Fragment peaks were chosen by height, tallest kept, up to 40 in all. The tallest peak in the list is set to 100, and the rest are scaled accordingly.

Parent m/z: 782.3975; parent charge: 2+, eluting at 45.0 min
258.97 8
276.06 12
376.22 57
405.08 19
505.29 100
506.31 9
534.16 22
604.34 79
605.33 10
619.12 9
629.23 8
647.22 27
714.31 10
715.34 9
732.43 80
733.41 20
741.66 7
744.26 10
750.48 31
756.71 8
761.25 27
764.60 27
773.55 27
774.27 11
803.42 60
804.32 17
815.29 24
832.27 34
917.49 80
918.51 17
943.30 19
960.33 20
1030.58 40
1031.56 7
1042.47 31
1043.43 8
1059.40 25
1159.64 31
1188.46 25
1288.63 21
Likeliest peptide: M[+15.9949]QEELNAQVEK[+229.1629]
Conf.: 99%
Mods: oxidation on M1 and a TMT 6/10/11-plex tag on K11 | Molecular formula: C62[13C]4H111N16[15N]O24S | Theoretical neutral mass: 1562.7813 Da | Precursor error: -0.6 ppm | Explained intensity: 87% | Backbone bonds with an ion: 9 of 10 | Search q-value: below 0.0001 | From protein: Selenoprotein S (SELENOS, Q9BQE4) | Neutral mass: 1562.780 Da
Assigned peaks: 258.97 b(2)-NH3 | 276.06 b(2) | 376.22 y(1) | 405.08 b(3) | 505.29 y(2) | 506.31 y(2) isotope | 534.16 b(4) | 604.34 y(3) | 605.33 y(3) isotope | 629.23 b(5)-H2O | 647.22 b(5) | 714.31 y(4)-H2O | 732.43 y(4) | 733.41 y(4) isotope | 744.26 b(6)-NH3 | 761.25 b(6) | 773.55 precursor-H2O++ | 803.42 y(5) | 804.32 y(5) isotope | 815.29 b(7)-NH3 | 832.27 b(7) | 917.49 y(6) | 918.51 y(6) isotope | 943.30 b(8)-NH3 | 960.33 b(8) | 1030.58 y(7) | 1031.56 y(7) isotope | 1059.40 b(9) | 1159.64 y(8) | 1188.46 b(10) | 1288.63 y(9)

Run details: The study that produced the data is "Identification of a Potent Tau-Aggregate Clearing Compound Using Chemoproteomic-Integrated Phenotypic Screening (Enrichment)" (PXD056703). The sample derives from Homo sapiens. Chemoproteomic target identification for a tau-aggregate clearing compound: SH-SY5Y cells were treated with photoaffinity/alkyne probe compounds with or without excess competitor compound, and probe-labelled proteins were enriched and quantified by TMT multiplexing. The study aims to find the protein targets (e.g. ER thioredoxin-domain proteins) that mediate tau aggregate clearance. Conditions of this sample: strain: SH-SY5Y; material: cell lysate; extract: streptavidin enrichment of probe-labelled proteins. Proteolytic enzyme: trypsin. The instrument was Orbitrap Fusion Lumos, and the fragmentation method was CID. Fragment masses are of low resolution, good to about 0.5 m/z.